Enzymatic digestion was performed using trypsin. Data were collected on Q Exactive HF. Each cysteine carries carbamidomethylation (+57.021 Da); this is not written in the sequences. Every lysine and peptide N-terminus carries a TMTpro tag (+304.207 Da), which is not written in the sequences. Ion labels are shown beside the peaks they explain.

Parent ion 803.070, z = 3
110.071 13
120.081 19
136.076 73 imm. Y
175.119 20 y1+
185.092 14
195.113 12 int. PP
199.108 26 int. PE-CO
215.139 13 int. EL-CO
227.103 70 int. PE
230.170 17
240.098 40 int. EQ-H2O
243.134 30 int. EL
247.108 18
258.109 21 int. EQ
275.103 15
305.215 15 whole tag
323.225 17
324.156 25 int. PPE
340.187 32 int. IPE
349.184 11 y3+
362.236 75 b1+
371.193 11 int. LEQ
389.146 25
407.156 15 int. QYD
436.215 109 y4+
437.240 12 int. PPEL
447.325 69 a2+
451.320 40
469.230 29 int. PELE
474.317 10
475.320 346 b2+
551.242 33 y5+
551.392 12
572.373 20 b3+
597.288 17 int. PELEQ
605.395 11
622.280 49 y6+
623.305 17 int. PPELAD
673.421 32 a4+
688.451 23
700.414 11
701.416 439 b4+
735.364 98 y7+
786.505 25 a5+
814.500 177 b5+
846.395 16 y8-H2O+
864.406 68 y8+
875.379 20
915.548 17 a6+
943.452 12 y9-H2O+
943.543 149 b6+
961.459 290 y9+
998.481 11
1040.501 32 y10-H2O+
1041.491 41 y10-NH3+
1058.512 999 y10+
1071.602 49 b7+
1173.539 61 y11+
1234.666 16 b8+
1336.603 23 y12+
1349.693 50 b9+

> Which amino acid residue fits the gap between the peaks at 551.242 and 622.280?
With a residue mass of 71.037, alanine (A) matches the gap of 71.038.

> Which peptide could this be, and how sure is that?
GIPELEQYDPPELADSSSR
Confidence: 99%

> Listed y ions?
y1, y3, y4, y5, y6, y7, y8, y9, y10, y11 and y12.